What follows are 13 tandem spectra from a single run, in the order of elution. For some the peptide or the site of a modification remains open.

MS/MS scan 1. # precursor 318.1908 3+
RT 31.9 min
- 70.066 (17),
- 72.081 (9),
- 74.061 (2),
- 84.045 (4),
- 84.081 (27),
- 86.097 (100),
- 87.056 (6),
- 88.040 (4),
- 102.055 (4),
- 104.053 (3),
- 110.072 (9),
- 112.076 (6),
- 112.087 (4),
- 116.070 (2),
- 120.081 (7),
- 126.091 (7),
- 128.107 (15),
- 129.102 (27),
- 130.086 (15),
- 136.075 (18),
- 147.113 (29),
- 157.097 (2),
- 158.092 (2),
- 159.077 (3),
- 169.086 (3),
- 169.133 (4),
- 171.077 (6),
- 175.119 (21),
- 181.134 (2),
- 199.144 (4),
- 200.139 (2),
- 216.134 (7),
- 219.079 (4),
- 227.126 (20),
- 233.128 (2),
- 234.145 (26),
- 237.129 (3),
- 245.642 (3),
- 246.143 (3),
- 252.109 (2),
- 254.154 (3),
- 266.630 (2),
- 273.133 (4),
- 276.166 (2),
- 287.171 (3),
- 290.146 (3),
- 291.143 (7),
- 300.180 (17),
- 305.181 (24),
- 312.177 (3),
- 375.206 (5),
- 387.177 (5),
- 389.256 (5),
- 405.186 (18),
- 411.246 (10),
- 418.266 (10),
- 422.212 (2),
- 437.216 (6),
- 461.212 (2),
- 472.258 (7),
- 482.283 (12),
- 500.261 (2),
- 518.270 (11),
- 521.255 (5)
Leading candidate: [Acetyl]-KHNLLASK, probability 75% / K[Acetyl]HNLLASK, probability 10%
Annotation, taking the likeliest candidate:
| m/z | ion |
|---|---|
| 147.113 | y1 |
| 74.061 | y1++ |
| 234.145 | y2 |
| 305.181 | y3 |
| 418.266 | y4 |
| 422.212 | b3 |
| 129.102 | y1-H2O |
| 130.086 | y1-NH3 |
| 216.134 | y2-H2O |
| 287.171 | y3-H2O |
| 291.143 | b2-NH3 |
| 405.186 | b3-NH3 |
| 518.270 | b4-NH3 |
| 159.077 | int. AS |
| 252.109 | int. HN |
| 84.081 | imm(K-NH3) |
| 86.097 | imm(L/I) |
| 87.056 | imm(N) |
| 110.072 | imm(H) |

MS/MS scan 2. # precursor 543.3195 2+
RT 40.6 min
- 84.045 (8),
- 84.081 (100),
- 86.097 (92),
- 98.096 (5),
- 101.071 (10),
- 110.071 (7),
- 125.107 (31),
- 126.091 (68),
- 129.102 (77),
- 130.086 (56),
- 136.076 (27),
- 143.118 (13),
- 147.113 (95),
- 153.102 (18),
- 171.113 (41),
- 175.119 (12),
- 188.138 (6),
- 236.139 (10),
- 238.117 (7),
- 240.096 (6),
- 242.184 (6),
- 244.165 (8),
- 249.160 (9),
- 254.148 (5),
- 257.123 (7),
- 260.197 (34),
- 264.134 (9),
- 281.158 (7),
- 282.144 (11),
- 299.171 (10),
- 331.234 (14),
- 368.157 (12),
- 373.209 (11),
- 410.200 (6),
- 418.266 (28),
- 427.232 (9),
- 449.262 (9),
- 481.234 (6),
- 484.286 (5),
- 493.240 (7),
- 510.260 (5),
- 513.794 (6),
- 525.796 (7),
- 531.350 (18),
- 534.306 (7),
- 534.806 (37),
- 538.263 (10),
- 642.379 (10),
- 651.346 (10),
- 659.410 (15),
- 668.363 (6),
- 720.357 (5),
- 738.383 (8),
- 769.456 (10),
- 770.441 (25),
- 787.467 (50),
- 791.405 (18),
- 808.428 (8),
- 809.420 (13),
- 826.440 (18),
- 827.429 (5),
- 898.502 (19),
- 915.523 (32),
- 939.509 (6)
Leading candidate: [Acetyl]-KQQQLSALK, probability 90%
Annotation:
| m/z | ion |
|---|---|
| 147.113 | y1 |
| 260.197 | y2 |
| 331.234 | y3 |
| 418.266 | y4 |
| 531.350 | y5 |
| 659.410 | y6 |
| 787.467 | y7 |
| 915.523 | y8 |
| 171.113 | b1 |
| 299.171 | b2 |
| 427.232 | b3 |
| 826.440 | b7 |
| 129.102 | y1-H2O |
| 130.086 | y1-NH3 |
| 242.184 | y2-H2O |
| 642.379 | y6-NH3 |
| 769.456 | y7-H2O |
| 770.441 | y7-NH3 |
| 898.502 | y8-NH3 |
| 449.262 | y8-H2O++ |
| 281.158 | b2-H2O |
| 282.144 | b2-NH3 |
| 410.200 | b3-NH3 |
| 538.263 | b4-NH3 |
| 651.346 | b5-NH3 |
| 738.383 | b6-NH3 |
| 808.428 | b7-H2O |
| 809.420 | b7-NH3 |
| 143.118 | a1 |
| 534.806 | p-NH3++ |
| 257.123 | int. QQ |
| 84.045 | imm(Q-NH3) |
| 84.081 | imm(K-NH3) |
| 86.097 | imm(L/I) |
| 101.071 | imm(Q) |

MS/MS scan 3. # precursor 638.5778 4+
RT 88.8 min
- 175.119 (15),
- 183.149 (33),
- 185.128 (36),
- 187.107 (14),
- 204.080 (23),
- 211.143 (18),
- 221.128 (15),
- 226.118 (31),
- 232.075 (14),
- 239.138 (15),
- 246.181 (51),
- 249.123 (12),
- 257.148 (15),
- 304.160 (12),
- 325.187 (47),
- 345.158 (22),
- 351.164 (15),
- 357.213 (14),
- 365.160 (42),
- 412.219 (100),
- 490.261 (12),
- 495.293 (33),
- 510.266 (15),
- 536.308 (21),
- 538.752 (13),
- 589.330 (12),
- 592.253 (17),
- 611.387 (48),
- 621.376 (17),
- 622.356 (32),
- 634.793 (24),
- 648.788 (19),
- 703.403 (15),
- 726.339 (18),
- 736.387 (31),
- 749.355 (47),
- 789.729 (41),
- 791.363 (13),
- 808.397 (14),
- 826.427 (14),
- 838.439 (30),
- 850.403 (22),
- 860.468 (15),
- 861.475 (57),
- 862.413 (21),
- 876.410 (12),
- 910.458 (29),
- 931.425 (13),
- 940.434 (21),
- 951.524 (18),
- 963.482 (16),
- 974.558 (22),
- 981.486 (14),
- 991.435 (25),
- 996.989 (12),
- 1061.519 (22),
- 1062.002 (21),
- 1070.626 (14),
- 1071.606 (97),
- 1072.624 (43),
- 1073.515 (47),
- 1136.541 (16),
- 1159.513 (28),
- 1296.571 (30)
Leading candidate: ALC[Carbamidomethyl]AEADRLQQSHPLSASQIQ[Deamidated]VK, probability 50% / ALC[Carbamidomethyl]AEADRLQQSHPLSASQ[Deamidated]IQVK, probability 40%
Annotation, taking the likeliest candidate:
| m/z | ion |
|---|---|
| 246.181 | y2 |
| 703.403 | y6 |
| 861.475 | y8 |
| 974.558 | y9 |
| 1071.606 | y10 |
| 536.308 | y10++ |
| 736.387 | y20+++ |
| 789.729 | y21+++ |
| 185.128 | b2 |
| 345.158 | b3 |
| 357.213 | y3-H2O |

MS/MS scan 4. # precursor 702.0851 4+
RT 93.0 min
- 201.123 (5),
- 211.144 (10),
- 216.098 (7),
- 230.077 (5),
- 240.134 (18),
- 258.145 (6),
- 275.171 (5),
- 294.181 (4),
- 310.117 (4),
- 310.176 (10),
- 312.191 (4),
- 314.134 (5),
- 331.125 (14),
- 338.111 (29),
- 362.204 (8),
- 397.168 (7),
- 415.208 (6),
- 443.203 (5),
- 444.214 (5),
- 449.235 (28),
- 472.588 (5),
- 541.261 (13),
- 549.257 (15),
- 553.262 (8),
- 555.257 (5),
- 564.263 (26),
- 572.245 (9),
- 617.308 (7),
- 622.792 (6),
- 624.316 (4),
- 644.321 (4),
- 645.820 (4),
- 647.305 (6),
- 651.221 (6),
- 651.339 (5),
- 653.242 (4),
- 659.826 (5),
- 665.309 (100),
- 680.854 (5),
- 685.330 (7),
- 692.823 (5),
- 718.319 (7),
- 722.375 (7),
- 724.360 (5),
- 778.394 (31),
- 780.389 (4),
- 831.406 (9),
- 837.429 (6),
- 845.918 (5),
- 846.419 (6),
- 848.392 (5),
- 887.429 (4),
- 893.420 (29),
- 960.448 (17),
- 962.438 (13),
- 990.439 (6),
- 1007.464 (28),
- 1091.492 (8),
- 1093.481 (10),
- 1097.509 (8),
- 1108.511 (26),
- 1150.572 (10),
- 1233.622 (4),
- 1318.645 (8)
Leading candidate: VGT[Phospho]PTDIHSEKELPITNDITDSSQK, probability 85% / VGTPTDIHS[Phospho]EKELPITNDITDSSQK, probability 5%
Annotation, taking the likeliest candidate:
| m/z | ion |
|---|---|
| 275.171 | y2 |
| 362.204 | y3 |
| 449.235 | y4 |
| 564.263 | y5 |
| 665.309 | y6 |
| 778.394 | y7 |
| 893.420 | y8 |
| 1007.464 | y9 |
| 1108.511 | y10 |
| 1318.645 | y12 |
| 659.826 | y12++ |
| 338.111 | b3 |
| 258.145 | y2-NH3 |
| 647.305 | y6-H2O |
| 990.439 | y9-NH3 |
| 1091.492 | y10-NH3 |
| 240.134 | b3-H3PO4 |
| 553.262 | b6-H3PO4 |
| 310.117 | a3 |
| 211.144 | int. LP |
| 216.098 | int. TN |
| 230.077 | int. ND |
| 294.181 | int. PIT-H2O |
| 312.191 | int. PIT |
| 314.134 | int. PTD |
| 331.125 | int. TND |
| 541.261 | int. PITND |

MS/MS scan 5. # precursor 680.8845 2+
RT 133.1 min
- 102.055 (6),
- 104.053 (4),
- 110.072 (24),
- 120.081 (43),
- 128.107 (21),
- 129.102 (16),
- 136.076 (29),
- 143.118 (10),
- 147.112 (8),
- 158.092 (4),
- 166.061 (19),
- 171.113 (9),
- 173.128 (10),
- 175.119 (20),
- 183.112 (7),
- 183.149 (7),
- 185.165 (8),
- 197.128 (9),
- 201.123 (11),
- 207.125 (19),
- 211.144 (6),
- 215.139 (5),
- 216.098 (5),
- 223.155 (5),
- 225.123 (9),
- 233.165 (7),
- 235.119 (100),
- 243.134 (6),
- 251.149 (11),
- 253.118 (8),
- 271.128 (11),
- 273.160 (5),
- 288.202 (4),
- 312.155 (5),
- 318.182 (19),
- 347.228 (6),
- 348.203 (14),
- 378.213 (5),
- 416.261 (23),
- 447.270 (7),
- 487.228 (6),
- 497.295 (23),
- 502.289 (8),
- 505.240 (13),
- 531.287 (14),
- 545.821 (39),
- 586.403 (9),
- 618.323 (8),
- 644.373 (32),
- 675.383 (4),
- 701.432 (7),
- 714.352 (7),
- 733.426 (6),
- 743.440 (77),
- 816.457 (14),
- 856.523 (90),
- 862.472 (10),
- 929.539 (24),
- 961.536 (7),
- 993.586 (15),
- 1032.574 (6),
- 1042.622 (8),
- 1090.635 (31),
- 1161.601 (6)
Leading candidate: [Acetyl]-LDPHLVLDQLR, probability 90%
Annotation:
| m/z | ion |
|---|---|
| 175.119 | y1 |
| 288.202 | y2 |
| 416.261 | y3 |
| 531.287 | y4 |
| 644.373 | y5 |
| 743.440 | y6 |
| 856.523 | y7 |
| 993.586 | y8 |
| 497.295 | y8++ |
| 1090.635 | y9 |
| 545.821 | y9++ |
| 271.128 | b2 |
| 505.240 | b4 |
| 618.323 | b5 |
| 158.092 | y1-NH3 |
| 253.118 | b2-H2O |
| 487.228 | b4-H2O |
| 128.107 | a1 |
| 243.134 | a2 |
| 207.125 | int. PH-CO |
| 223.155 | int. HL-CO |
| 235.119 | int. PH |
| 251.149 | int. HL |
| 348.203 | int. PHL |
| 447.270 | int. PHLV |
| 675.383 | int. PHLVLD |
| 110.072 | imm(H) |

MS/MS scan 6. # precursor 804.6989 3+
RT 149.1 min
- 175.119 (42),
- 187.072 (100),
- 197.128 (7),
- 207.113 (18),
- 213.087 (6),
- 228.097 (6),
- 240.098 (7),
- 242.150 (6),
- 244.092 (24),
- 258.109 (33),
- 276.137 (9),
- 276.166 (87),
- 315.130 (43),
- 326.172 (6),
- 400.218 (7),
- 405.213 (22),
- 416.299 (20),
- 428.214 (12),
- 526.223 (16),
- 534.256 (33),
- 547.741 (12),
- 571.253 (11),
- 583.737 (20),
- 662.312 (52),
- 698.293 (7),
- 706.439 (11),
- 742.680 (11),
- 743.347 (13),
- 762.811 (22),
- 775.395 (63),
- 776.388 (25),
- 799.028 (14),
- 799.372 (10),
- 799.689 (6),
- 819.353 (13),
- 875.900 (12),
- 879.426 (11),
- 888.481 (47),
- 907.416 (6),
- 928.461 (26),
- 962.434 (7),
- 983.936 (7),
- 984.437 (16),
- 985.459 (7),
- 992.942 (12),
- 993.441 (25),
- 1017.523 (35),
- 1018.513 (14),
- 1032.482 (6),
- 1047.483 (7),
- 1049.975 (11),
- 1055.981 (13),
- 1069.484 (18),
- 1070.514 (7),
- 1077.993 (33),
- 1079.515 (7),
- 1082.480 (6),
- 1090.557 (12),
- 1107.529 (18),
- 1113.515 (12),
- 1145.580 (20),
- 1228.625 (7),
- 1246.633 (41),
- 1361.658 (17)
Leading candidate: DAAGLESQLQDTQELLQEETR plus a calcium ion in place of two protons (+37.947 Da), site not determined, probability 90%
Annotation:
| m/z | ion |
|---|---|
| 175.119 | y1 |
| 276.166 | y2 |
| 405.213 | y3 |
| 534.256 | y4 |
| 662.312 | y5 |
| 775.395 | y6 |
| 888.481 | y7 |
| 1017.523 | y8 |
| 1145.580 | y9 |
| 1246.633 | y10 |
| 1361.658 | y11 |
| 992.942 | y16++ |
| 1077.993 | y18++ |
| 1113.515 | y19++ |
| 742.680 | y19+++ |
| 187.072 | b2 |
| 258.109 | b3 |
| 315.130 | b4 |
| 428.214 | b5 |
| 1228.625 | y10-H2O |
| 983.936 | y16-H2O++ |
| 984.437 | y16-NH3++ |
| 1069.484 | y18-NH3++ |
| 240.098 | b3-H2O |
| 400.218 | a5 |
| 799.028 | p-NH3+++ |
| 242.150 | int. QL |
| 244.092 | int. QD |
| 993.441 | y16++ isotope |

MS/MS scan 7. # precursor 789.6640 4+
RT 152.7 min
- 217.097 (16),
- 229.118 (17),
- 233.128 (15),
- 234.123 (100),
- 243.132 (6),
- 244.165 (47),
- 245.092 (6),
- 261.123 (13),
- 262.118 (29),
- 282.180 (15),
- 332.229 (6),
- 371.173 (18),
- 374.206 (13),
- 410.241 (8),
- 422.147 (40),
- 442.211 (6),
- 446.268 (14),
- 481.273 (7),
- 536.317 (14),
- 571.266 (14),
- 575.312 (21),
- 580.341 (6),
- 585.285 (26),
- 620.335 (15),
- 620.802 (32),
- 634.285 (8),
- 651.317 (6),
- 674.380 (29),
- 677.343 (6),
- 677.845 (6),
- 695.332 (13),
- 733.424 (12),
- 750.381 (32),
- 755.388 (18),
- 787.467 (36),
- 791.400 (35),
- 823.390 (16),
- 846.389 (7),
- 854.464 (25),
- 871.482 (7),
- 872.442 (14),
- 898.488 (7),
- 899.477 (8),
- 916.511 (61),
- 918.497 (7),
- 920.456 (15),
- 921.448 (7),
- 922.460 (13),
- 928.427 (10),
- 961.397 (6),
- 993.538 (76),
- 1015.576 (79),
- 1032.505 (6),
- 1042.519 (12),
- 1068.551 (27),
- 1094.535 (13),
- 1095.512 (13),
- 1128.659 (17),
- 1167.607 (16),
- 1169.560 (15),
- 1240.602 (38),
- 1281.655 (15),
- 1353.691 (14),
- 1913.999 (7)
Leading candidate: NFC[Carbamidomethyl]PLAQAVIKPTHDLDLQPYLYNVPK via the M+1 peak, probability 50%
Annotation:
| m/z | ion |
|---|---|
| 244.165 | y2 |
| 620.335 | y5 |
| 733.424 | y6 |
| 993.538 | y8 |
| 262.118 | b2 |
| 422.147 | b3 |
| 245.092 | b2-NH3 |
| 234.123 | a2 |
| 282.180 | int. PLA |
| 371.173 | int. C[Carbamidomethyl]PL |
| 374.206 | int. PYL |
| 410.241 | int. PLAQ |
| 442.211 | int. C[Carbamidomethyl]PLA |
| 481.273 | int. PLAQA |
| 580.341 | int. PLAQAV |
| 750.381 | int. PYLYNV |

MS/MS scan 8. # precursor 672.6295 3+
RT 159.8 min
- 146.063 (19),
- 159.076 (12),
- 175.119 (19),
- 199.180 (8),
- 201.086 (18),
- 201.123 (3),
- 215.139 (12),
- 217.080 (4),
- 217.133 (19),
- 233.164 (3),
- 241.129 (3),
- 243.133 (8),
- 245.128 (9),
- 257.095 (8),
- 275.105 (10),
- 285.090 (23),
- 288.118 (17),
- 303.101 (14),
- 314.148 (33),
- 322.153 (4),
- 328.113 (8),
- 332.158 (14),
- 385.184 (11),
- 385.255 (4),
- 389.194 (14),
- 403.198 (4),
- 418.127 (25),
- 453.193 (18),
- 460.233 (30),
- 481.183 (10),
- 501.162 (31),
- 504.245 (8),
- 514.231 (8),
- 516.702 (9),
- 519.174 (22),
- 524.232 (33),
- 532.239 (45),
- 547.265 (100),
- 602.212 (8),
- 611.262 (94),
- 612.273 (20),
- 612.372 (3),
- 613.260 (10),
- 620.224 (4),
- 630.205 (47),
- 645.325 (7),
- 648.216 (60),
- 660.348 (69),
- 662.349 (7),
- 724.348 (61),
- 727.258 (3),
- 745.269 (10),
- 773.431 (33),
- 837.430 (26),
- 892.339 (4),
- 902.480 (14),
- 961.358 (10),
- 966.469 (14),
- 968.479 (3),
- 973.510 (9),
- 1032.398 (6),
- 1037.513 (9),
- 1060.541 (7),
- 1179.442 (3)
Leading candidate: [Acetyl]-MEDTEPFSAELLSAMM[Oxidation]R, probability 80% / [Acetyl]-MEDTEPFSAELLSAM[Oxidation]MR, probability 5%
Annotation, taking the likeliest candidate:
| m/z | ion |
|---|---|
| 175.119 | y1 |
| 322.153 | y2 |
| 453.193 | y3 |
| 524.232 | y4 |
| 611.262 | y5 |
| 724.348 | y6 |
| 837.430 | y7 |
| 966.469 | y8 |
| 1037.513 | y9 |
| 303.101 | b2 |
| 418.127 | b3 |
| 519.174 | b4 |
| 648.216 | b5 |
| 745.269 | b6 |
| 892.339 | b7 |
| 1179.442 | b10 |
| 389.194 | y3-CH4SO |
| 460.233 | y4-CH4SO |
| 547.265 | y5-CH4SO |
| 660.348 | y6-CH4SO |
| 773.431 | y7-CH4SO |
| 902.480 | y8-CH4SO |
| 973.510 | y9-CH4SO |
| 1060.541 | y10-CH4SO |
| 285.090 | b2-H2O |
| 501.162 | b4-H2O |
| 630.205 | b5-H2O |
| 727.258 | b6-H2O |
| 961.358 | b8-H2O |
| 1032.398 | b9-H2O |
| 146.063 | a1 |
| 275.105 | a2 |
| 620.224 | a5 |
| 159.076 | int. SA |
| 201.086 | int. AE |
| 201.123 | int. LS |
| 215.139 | int. EL-CO |
| 217.080 | int. DT |
| 217.133 | int. PF-CO |
| 243.133 | int. EL |
| 245.128 | int. PF |
| 288.118 | int. SAE |
| 314.148 | int. PFS-H2O |
| 332.158 | int. PFS |
| 403.198 | int. PFSA |
| 532.239 | int. PFSAE |
| 645.325 | int. PFSAEL |

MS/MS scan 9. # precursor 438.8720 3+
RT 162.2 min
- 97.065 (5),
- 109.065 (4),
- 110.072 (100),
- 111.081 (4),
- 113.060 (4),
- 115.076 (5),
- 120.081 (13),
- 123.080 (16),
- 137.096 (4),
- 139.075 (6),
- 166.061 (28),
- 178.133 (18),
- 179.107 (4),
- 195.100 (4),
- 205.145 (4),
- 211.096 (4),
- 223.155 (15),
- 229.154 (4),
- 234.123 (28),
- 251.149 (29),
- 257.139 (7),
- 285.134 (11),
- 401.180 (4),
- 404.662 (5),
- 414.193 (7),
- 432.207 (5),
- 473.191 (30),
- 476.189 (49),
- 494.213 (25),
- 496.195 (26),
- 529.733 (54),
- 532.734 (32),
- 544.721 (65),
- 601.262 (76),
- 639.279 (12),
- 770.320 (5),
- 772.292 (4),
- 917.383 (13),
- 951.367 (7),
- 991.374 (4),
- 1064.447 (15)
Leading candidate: unknown

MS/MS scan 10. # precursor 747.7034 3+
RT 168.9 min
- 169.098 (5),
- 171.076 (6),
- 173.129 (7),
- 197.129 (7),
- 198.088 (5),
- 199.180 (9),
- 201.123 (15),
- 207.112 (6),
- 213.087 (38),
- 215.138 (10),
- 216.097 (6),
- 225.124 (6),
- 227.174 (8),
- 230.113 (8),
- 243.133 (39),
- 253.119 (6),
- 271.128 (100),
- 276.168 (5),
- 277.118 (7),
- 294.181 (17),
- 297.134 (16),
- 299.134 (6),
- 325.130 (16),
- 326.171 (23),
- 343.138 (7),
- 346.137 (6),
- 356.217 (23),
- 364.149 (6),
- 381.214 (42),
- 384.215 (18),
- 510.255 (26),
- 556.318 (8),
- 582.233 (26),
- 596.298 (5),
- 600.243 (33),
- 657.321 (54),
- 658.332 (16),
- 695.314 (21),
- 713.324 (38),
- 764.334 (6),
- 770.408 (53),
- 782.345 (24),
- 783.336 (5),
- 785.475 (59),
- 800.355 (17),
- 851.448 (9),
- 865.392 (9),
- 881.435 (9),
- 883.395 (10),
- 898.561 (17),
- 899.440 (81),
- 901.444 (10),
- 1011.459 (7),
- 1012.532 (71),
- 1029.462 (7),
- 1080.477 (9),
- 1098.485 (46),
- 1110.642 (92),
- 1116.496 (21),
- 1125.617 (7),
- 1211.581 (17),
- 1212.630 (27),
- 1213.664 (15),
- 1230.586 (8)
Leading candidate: [Acetyl]-YHEQLSTQSLIELFESFK, probability 80%
Annotation:
| m/z | ion |
|---|---|
| 294.181 | y2 |
| 381.214 | y3 |
| 510.255 | y4 |
| 657.321 | y5 |
| 770.408 | y6 |
| 899.440 | y7 |
| 1012.532 | y8 |
| 1125.617 | y9 |
| 343.138 | b2 |
| 600.243 | b4 |
| 713.324 | b5 |
| 800.355 | b6 |
| 1029.462 | b8 |
| 1116.496 | b9 |
| 276.168 | y2-H2O |
| 881.435 | y7-H2O |
| 325.130 | b2-H2O |
| 582.233 | b4-H2O |
| 695.314 | b5-H2O |
| 782.345 | b6-H2O |
| 783.336 | b6-NH3 |
| 883.395 | b7-H2O |
| 1011.459 | b8-H2O |
| 1098.485 | b9-H2O |
| 1211.581 | b10-H2O |
| 173.129 | int. LS-CO |
| 198.088 | int. QS-H2O |
| 199.180 | int. LI-CO |
| 201.123 | int. LS |
| 215.138 | int. IE-CO |
| 216.097 | int. QS |
| 225.124 | int. IE-H2O |
| 227.174 | int. LI |
| 230.113 | int. TQ |
| 243.133 | int. IE |
| 277.118 | int. FE |
| 346.137 | int. FES-H2O |
| 356.217 | int. LIE |
| 364.149 | int. FES |

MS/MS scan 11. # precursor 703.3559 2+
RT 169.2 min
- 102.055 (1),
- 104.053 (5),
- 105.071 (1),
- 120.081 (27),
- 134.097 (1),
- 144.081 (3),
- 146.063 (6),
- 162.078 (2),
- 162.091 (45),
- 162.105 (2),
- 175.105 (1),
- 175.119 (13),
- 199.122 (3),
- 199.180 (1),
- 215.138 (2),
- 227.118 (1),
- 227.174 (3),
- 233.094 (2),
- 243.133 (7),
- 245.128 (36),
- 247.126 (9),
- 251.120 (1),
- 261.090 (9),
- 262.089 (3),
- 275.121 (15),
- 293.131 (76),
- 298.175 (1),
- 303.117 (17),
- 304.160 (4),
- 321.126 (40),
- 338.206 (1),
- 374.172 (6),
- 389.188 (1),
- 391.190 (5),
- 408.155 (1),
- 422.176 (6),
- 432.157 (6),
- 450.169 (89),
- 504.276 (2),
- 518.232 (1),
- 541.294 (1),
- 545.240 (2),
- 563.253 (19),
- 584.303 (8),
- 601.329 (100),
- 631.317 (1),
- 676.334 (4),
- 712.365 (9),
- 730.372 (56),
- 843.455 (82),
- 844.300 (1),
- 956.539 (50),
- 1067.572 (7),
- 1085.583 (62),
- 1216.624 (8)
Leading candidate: [Acetyl]-FMELLEPLSER, probability 80%
Annotation:
| m/z | ion |
|---|---|
| 175.119 | y1 |
| 304.160 | y2 |
| 391.190 | y3 |
| 504.276 | y4 |
| 601.329 | y5 |
| 730.372 | y6 |
| 843.455 | y7 |
| 956.539 | y8 |
| 1085.583 | y9 |
| 1216.624 | y10 |
| 321.126 | b2 |
| 450.169 | b3 |
| 563.253 | b4 |
| 676.334 | b5 |
| 584.303 | y5-NH3 |
| 712.365 | y6-H2O |
| 1067.572 | y9-H2O |
| 303.117 | b2-H2O |
| 432.157 | b3-H2O |
| 545.240 | b4-H2O |
| 162.091 | a1 |
| 293.131 | a2 |
| 422.176 | a3 |
| 199.180 | int. LL-CO |
| 215.138 | int. EL-CO |
| 227.174 | int. LL |
| 233.094 | int. ME-CO |
| 243.133 | int. EL |
| 261.090 | int. ME |
| 298.175 | int. PLS |
| 374.172 | int. MEL |
| 102.055 | imm(E) |
| 104.053 | imm(M) |
| 120.081 | imm(F) |

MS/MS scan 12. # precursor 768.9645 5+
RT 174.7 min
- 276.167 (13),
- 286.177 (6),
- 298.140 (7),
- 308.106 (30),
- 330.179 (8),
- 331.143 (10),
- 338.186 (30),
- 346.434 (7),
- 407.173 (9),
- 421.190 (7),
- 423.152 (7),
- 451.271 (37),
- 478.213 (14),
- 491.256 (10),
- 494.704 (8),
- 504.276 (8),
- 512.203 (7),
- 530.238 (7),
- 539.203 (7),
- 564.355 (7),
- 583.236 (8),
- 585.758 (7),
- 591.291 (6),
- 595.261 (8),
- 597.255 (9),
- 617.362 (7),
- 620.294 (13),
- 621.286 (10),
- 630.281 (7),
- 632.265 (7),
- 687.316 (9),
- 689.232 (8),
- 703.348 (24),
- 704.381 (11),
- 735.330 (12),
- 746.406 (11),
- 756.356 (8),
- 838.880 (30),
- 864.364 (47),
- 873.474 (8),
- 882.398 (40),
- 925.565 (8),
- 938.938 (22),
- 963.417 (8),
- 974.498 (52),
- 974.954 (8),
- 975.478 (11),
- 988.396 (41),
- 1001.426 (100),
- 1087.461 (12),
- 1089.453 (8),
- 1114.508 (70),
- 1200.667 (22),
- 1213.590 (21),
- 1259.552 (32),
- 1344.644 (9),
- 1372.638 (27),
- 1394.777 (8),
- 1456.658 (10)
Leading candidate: WIHC[Carbamidomethyl]FEDVTAIIFC[Carbamidomethyl]VALSGYDQVLHEDETTNR via the M+2 peak, probability 99%
Annotation:
| m/z | ion |
|---|---|
| 491.256 | y4 |
| 620.294 | y5 |
| 735.330 | y6 |
| 864.364 | y7 |
| 1001.426 | y8 |
| 1114.508 | y9 |
| 1213.590 | y10 |
| 1456.658 | y12 |
| 838.880 | y14++ |
| 882.398 | y15++ |
| 938.938 | y16++ |
| 597.255 | b4 |
| 988.396 | b7 |
| 494.704 | b7++ |
| 1087.461 | b8 |
| 1259.552 | b10 |
| 630.281 | b10++ |
| 1372.638 | b11 |
| 585.758 | b9-H2O++ |
| 621.286 | b10-H2O++ |
| 1344.644 | a11 |
| 286.177 | int. TAI |
| 308.106 | int. C[Carbamidomethyl]F |
| 331.143 | int. C[Carbamidomethyl]VA |
| 407.173 | int. FC[Carbamidomethyl]V |
| 421.190 | int. IFC[Carbamidomethyl] |
| 423.152 | int. SGYD |
| 478.213 | int. FC[Carbamidomethyl]VA |

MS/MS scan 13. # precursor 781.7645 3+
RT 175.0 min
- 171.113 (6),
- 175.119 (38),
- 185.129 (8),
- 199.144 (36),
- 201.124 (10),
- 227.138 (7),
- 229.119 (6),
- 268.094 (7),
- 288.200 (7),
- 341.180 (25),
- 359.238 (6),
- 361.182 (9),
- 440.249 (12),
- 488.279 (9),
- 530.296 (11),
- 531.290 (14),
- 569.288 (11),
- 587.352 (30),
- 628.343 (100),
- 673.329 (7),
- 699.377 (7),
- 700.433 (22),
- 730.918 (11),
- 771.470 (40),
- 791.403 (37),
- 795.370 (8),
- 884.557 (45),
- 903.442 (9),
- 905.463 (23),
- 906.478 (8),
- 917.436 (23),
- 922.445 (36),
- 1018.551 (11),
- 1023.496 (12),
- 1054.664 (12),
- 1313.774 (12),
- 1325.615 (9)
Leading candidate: [Delta:H(2)C(2)]-SLNVESNFITGTGILALVEALR, probability 80%
Annotation:
| m/z | ion |
|---|---|
| 175.119 | y1 |
| 288.200 | y2 |
| 359.238 | y3 |
| 488.279 | y4 |
| 587.352 | y5 |
| 700.433 | y6 |
| 771.470 | y7 |
| 884.557 | y8 |
| 1054.664 | y10 |
| 1313.774 | y13 |
| 227.138 | b2 |
| 341.180 | b3 |
| 440.249 | b4 |
| 569.288 | b5 |
| 917.436 | b8 |
| 199.144 | a2 |
| 171.113 | int. GI |
| 185.129 | int. LA |
| 201.124 | int. VE-CO |
| 229.119 | int. VE |

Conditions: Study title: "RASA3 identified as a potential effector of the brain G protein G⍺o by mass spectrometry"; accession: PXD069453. The biological material was derived from Mus musculus. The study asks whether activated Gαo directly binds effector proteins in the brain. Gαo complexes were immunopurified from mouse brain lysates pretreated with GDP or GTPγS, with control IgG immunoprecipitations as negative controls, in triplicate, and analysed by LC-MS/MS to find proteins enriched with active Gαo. The sample: material: whole brain lysate immunoprecipitate; treatment: anti-Gαo IP, GDP; dose: 100 µM nucleotide; extract: gel plug in-gel tryptic digest. Protease used: trypsin. The experiment used Q Exactive Plus as its mass spectrometer.